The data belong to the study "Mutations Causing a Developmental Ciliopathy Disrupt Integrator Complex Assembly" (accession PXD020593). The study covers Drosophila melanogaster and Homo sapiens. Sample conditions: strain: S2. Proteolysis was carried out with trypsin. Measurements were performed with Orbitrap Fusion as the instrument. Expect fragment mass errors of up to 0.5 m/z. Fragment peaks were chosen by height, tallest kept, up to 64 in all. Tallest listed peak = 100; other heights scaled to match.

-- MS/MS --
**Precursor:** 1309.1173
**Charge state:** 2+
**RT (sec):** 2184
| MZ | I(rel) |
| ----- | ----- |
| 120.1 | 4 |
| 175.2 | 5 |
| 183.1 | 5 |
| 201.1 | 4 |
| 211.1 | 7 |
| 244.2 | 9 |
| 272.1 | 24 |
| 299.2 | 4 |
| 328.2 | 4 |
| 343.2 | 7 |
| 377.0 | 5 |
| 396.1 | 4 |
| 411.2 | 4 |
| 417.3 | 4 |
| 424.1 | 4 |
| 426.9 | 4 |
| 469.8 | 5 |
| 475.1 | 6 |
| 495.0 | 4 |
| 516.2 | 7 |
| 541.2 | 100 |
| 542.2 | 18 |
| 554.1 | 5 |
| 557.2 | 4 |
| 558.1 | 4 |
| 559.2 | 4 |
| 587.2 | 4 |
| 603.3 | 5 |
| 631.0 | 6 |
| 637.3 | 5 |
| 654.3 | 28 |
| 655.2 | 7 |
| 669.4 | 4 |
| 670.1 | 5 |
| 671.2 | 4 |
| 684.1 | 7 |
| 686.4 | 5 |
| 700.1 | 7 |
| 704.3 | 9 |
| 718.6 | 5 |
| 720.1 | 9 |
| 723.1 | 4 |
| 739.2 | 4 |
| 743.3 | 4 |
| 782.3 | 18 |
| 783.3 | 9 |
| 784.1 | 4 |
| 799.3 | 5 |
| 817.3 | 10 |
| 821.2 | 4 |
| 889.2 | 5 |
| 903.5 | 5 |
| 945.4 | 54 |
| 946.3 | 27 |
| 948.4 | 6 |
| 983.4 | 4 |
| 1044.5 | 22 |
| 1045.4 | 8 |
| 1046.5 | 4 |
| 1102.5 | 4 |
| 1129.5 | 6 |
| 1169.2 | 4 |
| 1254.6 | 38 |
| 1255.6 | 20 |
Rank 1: N(deam)LDGDDSDDGSGTLPLVYQLPTAPR
Confidence: 90%
Modified residues: deamidation on N1; Formula: C111H173N29O44; Calculated mass: 2616.2191 Da; Precursor error: +0.4 ppm; Explained intensity: 67%; Cleavages seen: 11 of 24; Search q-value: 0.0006; From protein: Eukaryotic initiation factor 4B (eIF4B, Q7PLL3); Protein positions: 40-64; Observed mass: 2616.220 Da; Order not shown by the fragments: N1-D5, S7-L14, P15-L16, P21-T22
Annotated peaks: y1 at 175.2 | y2 at 272.1 | y3 at 343.2 | y5 at 541.2 | y6 at 654.3 | y7 at 782.3 | y8 at 945.4 | y9 at 1044.5 | y11 at 1254.6 | b5 at 516.2 | b6 at 631.0 | y6-NH3 at 637.3 | b2-H2O at 211.1 | b7-H2O at 700.1 | a2 at 201.1 | y5 M+1 at 542.2 | y6 M+1 at 655.2 | y7 M+1 at 783.3 | y8 M+1 at 946.3 | y9 M+1 at 1045.4 | y11 M+1 at 1255.6